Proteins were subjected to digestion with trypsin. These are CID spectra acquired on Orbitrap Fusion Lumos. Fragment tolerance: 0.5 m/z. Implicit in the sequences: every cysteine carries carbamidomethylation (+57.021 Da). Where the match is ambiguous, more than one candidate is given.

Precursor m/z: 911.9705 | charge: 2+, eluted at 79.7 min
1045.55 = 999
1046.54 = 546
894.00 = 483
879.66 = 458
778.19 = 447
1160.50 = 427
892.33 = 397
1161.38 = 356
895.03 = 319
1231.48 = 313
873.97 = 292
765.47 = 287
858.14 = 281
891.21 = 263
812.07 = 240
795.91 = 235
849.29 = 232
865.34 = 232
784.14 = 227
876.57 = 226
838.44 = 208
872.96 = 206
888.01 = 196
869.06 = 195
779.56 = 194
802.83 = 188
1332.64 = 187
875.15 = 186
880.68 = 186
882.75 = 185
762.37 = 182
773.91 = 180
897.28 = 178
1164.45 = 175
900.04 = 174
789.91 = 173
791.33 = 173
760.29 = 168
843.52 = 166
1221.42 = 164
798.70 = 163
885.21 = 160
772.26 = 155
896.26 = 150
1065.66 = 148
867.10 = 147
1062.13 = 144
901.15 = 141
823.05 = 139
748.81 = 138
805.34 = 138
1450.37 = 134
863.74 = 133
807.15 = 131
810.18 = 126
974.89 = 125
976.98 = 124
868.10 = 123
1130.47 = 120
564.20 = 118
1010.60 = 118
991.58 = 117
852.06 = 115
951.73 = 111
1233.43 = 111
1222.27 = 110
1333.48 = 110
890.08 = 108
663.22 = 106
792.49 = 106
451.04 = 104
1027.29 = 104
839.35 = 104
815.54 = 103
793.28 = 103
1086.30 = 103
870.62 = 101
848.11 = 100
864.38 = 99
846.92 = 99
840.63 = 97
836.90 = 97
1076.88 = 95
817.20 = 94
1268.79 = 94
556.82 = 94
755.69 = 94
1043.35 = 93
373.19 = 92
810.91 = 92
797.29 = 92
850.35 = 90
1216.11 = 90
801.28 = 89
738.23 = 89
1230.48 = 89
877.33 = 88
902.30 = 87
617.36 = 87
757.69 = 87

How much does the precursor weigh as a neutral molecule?
Mass (neutral) 1821.926 Da, computed as (m/z − 1.00728) × 2.

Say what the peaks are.
- y3, 373.19
- y7, 762.37
- y8, 849.29
- y10, 1045.55
- y11, 1160.50
- y12, 1231.48
- y13, 1332.64
- b6, 663.22
- b7, 778.19
- b7-H2O, 760.29
- b10-H2O, 1043.35
- a5, 564.20
- y8 M+1, 850.35
- y10 M+1, 1046.54
- y11 M+1, 1161.38
- y13 M+1, 1333.48

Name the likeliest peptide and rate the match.
IVDYTADPVSGFNAVVR (confidence 99%)

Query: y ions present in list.
y3, y7, y8, y10, y11, y12 and y13.

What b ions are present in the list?
b6 and b7.